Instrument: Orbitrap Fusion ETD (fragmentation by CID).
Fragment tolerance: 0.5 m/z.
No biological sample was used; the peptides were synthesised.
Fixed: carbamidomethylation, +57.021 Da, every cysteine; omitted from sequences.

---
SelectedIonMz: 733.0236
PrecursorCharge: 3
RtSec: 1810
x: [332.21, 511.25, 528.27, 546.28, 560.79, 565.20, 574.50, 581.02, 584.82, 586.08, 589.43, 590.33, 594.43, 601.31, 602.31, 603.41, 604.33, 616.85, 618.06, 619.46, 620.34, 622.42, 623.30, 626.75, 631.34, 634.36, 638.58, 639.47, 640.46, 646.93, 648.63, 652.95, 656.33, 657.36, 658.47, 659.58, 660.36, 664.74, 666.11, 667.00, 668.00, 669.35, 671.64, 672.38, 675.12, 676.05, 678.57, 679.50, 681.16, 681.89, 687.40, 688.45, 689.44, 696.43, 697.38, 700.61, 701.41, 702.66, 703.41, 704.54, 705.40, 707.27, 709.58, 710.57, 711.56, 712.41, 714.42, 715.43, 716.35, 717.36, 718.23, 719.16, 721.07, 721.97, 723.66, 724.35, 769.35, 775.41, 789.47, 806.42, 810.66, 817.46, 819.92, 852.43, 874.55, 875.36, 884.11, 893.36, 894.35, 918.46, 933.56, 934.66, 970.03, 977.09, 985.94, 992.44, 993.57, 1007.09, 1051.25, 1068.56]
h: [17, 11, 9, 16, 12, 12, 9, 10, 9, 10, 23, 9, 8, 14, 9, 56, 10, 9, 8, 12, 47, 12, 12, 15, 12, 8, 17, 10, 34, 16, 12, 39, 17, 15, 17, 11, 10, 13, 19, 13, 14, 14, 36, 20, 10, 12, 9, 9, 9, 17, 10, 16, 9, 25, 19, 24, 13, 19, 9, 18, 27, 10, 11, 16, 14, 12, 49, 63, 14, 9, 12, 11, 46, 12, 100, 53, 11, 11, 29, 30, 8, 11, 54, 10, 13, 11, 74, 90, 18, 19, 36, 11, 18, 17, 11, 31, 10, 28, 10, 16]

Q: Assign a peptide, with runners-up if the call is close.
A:
#1 ALFVKTCTFHVSGEPSTCR 99%

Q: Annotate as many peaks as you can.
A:
y5 620.34
y7 +GE 806.42
y8 +S 893.36
y9 +V 992.44
y13 2+ 769.35
y14 2+ +T 819.92
y15 2+ +K 884.11
y16 2+ +V 933.56
y17 2+ +F 1007.09
y17 3+ 671.64
b3 +ALF 332.21
b9 1068.56
b10 2+ +H 603.41
b11 2+ +V 652.95
b12 2+ +S 696.43
y8 isotope 894.35
y9 isotope 993.57

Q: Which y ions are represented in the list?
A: y5, y7, y8, y9, y13, y14, y15, y16 and y17.

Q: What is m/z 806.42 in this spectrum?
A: Peak at m/z 806.42, assigned y7: the last 7 residues (GEPSTCR), charge 1+.

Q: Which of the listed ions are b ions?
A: b3, b9, b10, b11 and b12.